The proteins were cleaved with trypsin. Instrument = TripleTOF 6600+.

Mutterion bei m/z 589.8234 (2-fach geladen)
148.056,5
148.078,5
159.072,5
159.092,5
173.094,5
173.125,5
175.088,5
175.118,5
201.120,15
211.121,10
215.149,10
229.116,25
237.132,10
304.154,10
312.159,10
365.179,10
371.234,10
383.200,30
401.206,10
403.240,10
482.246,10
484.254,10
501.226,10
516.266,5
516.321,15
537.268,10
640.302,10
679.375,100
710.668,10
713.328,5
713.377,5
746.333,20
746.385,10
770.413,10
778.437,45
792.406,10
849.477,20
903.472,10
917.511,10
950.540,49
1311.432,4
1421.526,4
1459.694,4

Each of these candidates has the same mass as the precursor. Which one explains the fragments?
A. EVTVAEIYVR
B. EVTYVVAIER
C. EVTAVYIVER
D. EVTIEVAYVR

Which one? C, EVTAVYIVER.

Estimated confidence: very high, 99%
Annotated peaks:
- 175.118: y(1)
- 516.321: y(4)
- 679.375: y(5)
- 778.437: y(6)
- 849.477: y(7)
- 950.540: y(8)
- 229.116: b(2)
- 401.206: b(4)
- 312.159: b(3)-H2O
- 383.200: b(4)-H2O
- 201.120: a(2)